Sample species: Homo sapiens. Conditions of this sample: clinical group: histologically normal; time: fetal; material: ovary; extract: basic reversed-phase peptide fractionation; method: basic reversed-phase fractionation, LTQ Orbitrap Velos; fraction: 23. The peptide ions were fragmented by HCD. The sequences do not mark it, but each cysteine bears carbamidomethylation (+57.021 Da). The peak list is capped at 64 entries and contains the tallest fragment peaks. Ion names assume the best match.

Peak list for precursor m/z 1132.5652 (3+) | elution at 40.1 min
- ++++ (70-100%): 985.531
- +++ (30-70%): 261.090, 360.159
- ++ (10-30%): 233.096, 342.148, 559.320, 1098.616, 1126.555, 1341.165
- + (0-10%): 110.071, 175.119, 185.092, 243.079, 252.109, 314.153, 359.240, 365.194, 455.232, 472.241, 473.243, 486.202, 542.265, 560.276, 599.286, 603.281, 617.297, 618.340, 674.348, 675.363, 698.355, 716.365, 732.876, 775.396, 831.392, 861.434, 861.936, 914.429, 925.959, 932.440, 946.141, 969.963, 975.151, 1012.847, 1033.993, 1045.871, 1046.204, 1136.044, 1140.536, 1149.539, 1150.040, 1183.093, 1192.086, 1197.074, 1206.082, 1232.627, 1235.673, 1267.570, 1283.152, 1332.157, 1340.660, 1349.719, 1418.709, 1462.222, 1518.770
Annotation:
175.119  y1 +R
359.240  y3 +LA
559.320  y5 +AE
674.348  y6 +D
775.396  y7 +T
985.531  y9 +PL
1098.616  y10 +L
1235.673  y11 +H
618.340  y11++
1349.719  y12 +N
675.363  y12++
732.876  y13++ +D
861.434  y15++ +WA
925.959  y16++ +E
1033.993  y18++ +SE
1126.555  y20++ +GK
1183.093  y21++ +L
1232.627  y22++ +V
1283.152  y23++ +T
1340.660  y24++ +D
1418.709  y26++ +GV
1462.222  y27++ +S
1518.770  y28++ +L
1012.847  y28+++
1045.871  y29+++ +V
261.090  b2 +Q(deam)M
360.159  b3 +V
473.243  b4 +L
560.276  b5 +S
617.297  b6 +G
716.365  b7 +V
831.392  b8 +D
932.440  b9 +T
1149.539  b21++
1206.082  b22++ +L
1332.157  y24-NH3++
243.079  b2-H2O
342.148  b3-H2O
455.232  b4-H2O
542.265  b5-H2O
599.286  b6-H2O
698.355  b7-H2O
914.429  b9-H2O
1140.536  b21-H2O++
1197.074  b22-H2O++
233.096  a2
252.109  internal-NH
365.194  internal-NHL
110.071  Imm-H
861.936  y15++ isotope
1046.204  y29+++ isotope
1150.040  b21++ isotope
1341.165  y24++ isotope
Candidate: Q(deam)MVLSGVDTVLGKSEEWADNHLPLTDAELAR (0.99)
Mods: deamidation on Q1
Share of listed intensity explained: 93%
Bonds covered: 23 of 30
Species: Homo sapiens
Precursor neutral mass: 3394.674 Da
Residues whose order the peaks leave open: Q1-M2, G12-K13, S14-E15, W17-A18, P23-L24, A27-E28, L29-A30